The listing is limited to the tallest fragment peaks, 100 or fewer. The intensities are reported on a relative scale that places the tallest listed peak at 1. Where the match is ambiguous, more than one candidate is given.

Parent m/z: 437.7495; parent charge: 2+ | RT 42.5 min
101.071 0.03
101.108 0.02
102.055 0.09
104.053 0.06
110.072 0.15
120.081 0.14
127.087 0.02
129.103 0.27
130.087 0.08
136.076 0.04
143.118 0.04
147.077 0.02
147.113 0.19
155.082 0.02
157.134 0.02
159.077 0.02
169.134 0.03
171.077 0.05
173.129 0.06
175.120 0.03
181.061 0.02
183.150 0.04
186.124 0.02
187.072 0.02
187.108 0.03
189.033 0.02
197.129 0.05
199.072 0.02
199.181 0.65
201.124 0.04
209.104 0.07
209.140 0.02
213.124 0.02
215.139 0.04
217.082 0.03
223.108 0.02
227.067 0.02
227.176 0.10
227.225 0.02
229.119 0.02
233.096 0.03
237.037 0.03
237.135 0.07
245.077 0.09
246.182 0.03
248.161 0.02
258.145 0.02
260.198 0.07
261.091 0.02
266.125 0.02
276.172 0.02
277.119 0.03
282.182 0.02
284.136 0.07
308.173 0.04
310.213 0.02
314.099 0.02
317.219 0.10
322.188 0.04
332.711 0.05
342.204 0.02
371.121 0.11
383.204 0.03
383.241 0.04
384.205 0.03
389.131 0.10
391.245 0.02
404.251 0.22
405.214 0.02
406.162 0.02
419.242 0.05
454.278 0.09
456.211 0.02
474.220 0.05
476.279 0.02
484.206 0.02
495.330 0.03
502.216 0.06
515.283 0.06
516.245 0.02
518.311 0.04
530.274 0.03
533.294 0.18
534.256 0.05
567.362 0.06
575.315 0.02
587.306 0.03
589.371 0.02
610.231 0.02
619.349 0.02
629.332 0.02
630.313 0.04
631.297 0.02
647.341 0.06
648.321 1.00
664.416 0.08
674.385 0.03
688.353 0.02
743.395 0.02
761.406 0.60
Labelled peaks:
- 147.113: y1 +K
- 260.198: y2 +L
- 317.219: y3 +G
- 404.251: y4 +S
- 533.294: y5 +E
- 648.321: y6 +D
- 761.406: y7 +L
- 227.176: b2 +LL
- 342.204: b3 +D
- 129.103: y1-H2O
- 130.087: y1-NH3
- 515.283: y5-H2O
- 258.145: y5-H2O++
- 630.313: y6-H2O
- 631.297: y6-NH3
- 743.395: y7-H2O
- 199.181: a2
- 199.072: int. ES-H2O
- 201.124: int. LD-CO
- 217.082: int. ES
- 227.067: int. DE-H2O
- 229.119: int. LD
- 245.077: int. DE
- 389.131: int. DESG
- 101.108: Imm-K
- 102.055: Imm-E
Best hit: LLDESGLK
ID confidence: very strong
PTMs: none
Molecular formula: C38H67N9O14
Calculated mass: 873.4807 Da
Matched intensity: 60%
Cleavages seen: 7 of 7
Residues the ladder does not order: none
Further peaks fit a co-eluting peptide: KFEELPIAHVK, 3+, precursor 437.59. Ions: y2 246.182, b2 276.172, y3 383.241, b3 405.214, y4 454.278, b4 534.256, y5 567.362, b5 647.341, y6 664.416

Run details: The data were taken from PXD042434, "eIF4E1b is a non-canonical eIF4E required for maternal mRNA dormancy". Organism: Danio rerio. For digestion, trypsin was used. Fragmentation type: HCD.